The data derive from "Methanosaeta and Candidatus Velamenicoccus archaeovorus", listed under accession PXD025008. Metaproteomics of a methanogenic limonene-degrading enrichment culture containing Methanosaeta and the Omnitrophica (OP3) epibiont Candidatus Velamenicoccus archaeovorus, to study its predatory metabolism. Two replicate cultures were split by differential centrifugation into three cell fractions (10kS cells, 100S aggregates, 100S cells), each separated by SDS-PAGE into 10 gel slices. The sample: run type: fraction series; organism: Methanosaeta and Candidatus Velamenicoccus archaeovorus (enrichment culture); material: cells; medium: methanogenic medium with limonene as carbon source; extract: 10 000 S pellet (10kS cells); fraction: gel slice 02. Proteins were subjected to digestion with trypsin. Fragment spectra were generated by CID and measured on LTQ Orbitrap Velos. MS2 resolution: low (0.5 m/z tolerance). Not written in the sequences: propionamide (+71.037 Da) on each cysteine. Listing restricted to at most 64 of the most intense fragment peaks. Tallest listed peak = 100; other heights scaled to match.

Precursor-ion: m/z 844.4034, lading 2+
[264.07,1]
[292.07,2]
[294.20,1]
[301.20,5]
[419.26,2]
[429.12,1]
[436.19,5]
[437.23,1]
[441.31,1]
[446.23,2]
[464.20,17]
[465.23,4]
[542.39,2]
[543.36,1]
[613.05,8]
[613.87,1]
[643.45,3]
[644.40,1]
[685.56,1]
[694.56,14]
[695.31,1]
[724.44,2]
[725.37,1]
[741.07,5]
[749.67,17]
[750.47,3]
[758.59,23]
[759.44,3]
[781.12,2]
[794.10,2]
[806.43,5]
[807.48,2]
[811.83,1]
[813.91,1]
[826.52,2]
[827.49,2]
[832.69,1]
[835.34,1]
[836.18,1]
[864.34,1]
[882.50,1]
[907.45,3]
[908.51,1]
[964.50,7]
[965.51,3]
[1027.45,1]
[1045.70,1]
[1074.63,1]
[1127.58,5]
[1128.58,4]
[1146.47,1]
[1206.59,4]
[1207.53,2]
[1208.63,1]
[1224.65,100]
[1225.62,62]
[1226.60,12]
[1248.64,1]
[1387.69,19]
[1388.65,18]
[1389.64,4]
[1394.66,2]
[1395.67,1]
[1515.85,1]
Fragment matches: {"294.20": "y2+", "301.20": "b3+", "436.19": "a4+", "441.31": "y3+", "464.20": "b4+", "465.23": "b4+ M+1", "613.05": "y10++", "643.45": "y5+", "694.56": "y11++", "724.44": "b6+", "725.37": "b6+ M+1", "749.67": "y12-H2O++", "758.59": "y12++", "806.43": "y6+", "807.48": "y6+ M+1", "907.45": "y7+", "908.51": "y7+ M+1", "964.50": "y8+", "965.51": "y8+ M+1", "1127.58": "y9+", "1206.59": "y10-H2O+", "1224.65": "y10+", "1225.62": "y10+ M+1", "1387.69": "y11+", "1388.65": "y11+ M+1", "1394.66": "b12+", "1395.67": "b12+ M+1"}
Best match: TAQYPYGTYTTFFK
Confidence: 0.99
Modifications: none
Molecular formula: C82H110N16O23
Calculated mass: 1686.7930 Da
Error: -0.4 ppm
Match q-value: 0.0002